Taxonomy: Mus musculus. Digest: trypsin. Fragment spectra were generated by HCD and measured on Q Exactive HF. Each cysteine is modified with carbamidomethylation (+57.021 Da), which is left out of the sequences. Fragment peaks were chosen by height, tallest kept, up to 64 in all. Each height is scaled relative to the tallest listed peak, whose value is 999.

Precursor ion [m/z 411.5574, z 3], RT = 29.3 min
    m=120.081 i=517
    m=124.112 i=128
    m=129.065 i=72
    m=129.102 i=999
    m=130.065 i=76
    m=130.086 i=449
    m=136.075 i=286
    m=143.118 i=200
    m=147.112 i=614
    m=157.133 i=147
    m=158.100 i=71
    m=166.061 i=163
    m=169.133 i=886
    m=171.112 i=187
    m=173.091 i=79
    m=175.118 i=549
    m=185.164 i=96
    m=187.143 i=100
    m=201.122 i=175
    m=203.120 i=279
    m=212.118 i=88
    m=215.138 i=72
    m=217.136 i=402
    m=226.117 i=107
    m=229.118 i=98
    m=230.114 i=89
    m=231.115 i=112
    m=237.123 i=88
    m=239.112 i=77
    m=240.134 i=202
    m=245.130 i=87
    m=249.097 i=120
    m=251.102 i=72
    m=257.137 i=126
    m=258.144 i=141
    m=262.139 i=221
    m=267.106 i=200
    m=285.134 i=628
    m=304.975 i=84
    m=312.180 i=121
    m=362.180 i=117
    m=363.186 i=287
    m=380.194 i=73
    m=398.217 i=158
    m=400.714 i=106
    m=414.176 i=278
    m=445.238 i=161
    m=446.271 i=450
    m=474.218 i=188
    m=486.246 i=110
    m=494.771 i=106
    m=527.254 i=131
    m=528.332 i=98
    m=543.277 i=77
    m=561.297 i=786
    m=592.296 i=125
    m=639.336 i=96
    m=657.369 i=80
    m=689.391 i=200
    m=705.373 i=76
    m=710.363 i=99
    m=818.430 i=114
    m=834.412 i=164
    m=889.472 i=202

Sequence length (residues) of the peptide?
It contains 11 residues.

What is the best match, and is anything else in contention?
LMVAEKN[+0.9840]GTIR
Assignment confidence: 99%
Other possibilities: none

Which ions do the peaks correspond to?
175.118 y1, 446.271 y4, 561.297 y5, 689.391 y6, 818.430 y7, 889.472 y8, 445.238 y8²⁺, 494.771 y9²⁺, 245.130 b2, 400.714 y7-H2O²⁺, 217.136 a2

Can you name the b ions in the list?
b2.

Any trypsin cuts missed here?
Uncut after K6; total 1.